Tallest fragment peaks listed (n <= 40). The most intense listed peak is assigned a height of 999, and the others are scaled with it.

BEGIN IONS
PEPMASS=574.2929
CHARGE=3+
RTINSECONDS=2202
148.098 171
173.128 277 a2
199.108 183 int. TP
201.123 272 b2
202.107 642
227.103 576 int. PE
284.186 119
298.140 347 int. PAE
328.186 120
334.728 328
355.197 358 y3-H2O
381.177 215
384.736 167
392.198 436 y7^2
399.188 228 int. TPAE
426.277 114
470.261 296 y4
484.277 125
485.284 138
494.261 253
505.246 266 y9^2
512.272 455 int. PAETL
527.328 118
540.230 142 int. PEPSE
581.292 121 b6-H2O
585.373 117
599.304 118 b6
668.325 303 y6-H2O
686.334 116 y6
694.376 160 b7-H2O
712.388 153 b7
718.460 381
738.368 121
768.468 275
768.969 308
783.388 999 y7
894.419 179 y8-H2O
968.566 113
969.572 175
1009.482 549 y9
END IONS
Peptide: VTPAETLPEPSEPEKP - 0.90
Modifications: none | Theoretical neutral mass: 1719.8567 Da | Precursor mass error: +0.1 ppm | Cleavages seen: 6 of 15 | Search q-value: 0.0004 | Observed mass: 1719.857 Da | Order taken from the database: V1-T2, P3-T6, P8-E9, S11-E12, P13-P16

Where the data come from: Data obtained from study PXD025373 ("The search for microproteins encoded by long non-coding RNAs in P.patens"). The sample was taken from Physcomitrium patens. Peptidomic mass spectrometry of the moss Physcomitrella patens was used to validate translation of small open reading frames predicted in long non-coding RNAs. Sample details: material: gametophore; extract: endogenous peptides. Was there a digestion step? No, the peptides were measured without protease treatment. Fragment spectra were generated by HCD and measured on Q Exactive HF.